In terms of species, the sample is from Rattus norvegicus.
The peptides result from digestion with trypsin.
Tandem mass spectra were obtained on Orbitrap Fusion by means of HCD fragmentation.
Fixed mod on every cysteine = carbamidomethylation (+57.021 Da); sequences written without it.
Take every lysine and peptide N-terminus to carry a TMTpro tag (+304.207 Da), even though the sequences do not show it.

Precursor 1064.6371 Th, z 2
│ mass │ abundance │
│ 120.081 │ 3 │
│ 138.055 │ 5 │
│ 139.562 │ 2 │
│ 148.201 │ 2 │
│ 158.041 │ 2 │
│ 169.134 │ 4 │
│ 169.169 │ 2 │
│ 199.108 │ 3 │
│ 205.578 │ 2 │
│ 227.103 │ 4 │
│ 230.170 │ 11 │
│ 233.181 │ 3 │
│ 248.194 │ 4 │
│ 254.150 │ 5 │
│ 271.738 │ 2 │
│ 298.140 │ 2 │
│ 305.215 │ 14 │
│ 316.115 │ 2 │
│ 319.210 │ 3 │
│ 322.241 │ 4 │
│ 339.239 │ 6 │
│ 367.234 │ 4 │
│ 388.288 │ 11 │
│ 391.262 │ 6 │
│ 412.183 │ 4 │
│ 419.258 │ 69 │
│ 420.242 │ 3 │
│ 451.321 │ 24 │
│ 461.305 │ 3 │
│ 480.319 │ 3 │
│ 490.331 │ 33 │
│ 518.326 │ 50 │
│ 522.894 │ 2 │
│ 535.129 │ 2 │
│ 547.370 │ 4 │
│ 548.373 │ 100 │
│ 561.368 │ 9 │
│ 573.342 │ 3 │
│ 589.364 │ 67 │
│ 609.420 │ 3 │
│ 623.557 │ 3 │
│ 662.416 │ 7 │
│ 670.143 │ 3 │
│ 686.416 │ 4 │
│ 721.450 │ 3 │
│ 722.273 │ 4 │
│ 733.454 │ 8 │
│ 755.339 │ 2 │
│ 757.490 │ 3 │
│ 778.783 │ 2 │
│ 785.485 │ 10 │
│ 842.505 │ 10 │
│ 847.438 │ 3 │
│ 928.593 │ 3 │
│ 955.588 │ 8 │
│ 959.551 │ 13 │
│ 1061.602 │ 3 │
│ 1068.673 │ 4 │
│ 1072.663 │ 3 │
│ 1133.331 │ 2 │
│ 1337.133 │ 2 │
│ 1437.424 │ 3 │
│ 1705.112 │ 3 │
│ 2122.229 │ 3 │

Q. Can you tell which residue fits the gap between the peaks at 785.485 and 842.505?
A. gap=57.020; residue=glycine (G); residue mass=57.021

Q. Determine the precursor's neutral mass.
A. With 1.00728 as the proton mass, (m/z − 1.00728) × 2 = 2127.260 Da.

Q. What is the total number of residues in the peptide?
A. Peptide length = 15 residues.

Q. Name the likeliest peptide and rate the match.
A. NVAPVGILTPEANPK
Match confidence: 0.99

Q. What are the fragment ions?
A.
- 199.11: int. TP
- 227.10: int. PE
- 254.15: int. PVG
- 298.14: int. PEA
- 305.22: tag ion
- 367.23: int. VAPV
- 391.26: a1
- 412.18: int. PEAN
- 419.26: b1
- 451.32: y1
- 480.32: int. PVGIL
- 490.33: a2
- 518.33: b2
- 548.37: y2
- 561.37: a3
- 589.36: b3
- 662.42: y3
- 686.42: b4
- 733.45: y4
- 757.49: a5
- 785.49: b5
- 842.51: b6
- 955.59: b7
- 959.55: y6
- 1068.67: b8